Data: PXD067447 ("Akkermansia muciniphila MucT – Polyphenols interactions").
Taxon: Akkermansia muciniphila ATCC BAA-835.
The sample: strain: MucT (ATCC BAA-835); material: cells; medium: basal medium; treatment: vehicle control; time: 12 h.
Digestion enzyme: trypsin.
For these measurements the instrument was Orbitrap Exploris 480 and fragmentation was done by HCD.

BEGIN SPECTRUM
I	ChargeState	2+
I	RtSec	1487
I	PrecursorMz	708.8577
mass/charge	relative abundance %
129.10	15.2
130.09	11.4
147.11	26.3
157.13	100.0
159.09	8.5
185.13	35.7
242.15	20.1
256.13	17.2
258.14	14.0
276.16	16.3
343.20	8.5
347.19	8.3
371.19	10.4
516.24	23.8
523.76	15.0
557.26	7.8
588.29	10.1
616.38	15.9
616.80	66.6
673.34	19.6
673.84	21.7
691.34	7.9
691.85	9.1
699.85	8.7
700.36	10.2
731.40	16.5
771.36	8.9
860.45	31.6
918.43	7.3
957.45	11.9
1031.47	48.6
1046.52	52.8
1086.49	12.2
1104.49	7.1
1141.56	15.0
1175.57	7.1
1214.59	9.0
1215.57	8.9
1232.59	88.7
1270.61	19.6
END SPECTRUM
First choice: AIGEWEDRLAEK
Probability correct: 99%
Elemental formula: C62H97N17O21 | Monoisotopic mass: 1415.7045 Da | Error: -2.6 ppm | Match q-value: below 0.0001 | From protein: Transcriptional regulator, MarR family with acetyltransferase activity (Amuc_0834, B2UQD2) | Residues: 136-147 | Species: Akkermansia muciniphila | Order not fixed by the main ion series: none
Fragment ions: 147.11 = y1 | 276.16 = y2 | 347.19 = y3 | 616.38 = y5 | 731.40 = y6 | 860.45 = y7 | 1046.52 = y8 | 523.76 = y8(2+) | 1175.57 = y9 | 588.29 = y9(2+) | 1232.59 = y10 | 616.80 = y10(2+) | 673.34 = y11(2+) | 185.13 = b2 | 242.15 = b3 | 371.19 = b4 | 957.45 = b8 | 1141.56 = b10 | 1270.61 = b11 | 129.10 = y1-H2O | 130.09 = y1-NH3 | 258.14 = y2-H2O | 1214.59 = y10-H2O | 1215.57 = y10-NH3 | 157.13 = a2 | 343.20 = a4 | 699.85 = precursor-H2O(2+) | 159.09 = imm(W) | 673.84 = y11(2+)+i